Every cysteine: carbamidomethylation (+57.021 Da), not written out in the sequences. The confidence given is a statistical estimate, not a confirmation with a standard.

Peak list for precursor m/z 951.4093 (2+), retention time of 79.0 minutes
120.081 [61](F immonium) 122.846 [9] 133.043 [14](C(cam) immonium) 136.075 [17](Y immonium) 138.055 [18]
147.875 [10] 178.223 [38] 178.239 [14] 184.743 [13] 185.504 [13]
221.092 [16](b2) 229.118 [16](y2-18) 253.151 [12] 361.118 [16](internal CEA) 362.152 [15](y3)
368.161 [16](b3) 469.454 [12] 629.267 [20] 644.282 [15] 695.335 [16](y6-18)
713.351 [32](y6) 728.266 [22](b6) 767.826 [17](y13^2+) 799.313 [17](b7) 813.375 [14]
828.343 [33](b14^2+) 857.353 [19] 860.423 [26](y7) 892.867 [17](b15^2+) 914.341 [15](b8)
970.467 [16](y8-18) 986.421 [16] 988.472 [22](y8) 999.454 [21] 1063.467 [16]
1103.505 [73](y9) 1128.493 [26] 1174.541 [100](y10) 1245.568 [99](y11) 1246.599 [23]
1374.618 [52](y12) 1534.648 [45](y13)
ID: YGFCEAADQFHTLDEV
ID confidence: 0.99
PTMs: only the fixed ones; Precursor error: +5.4 ppm; Cleavages seen: 12 of 15; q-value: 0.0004

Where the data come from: The digesting enzyme was trypsin. For these measurements the instrument was Orbitrap Fusion Lumos and fragmentation was done by HCD.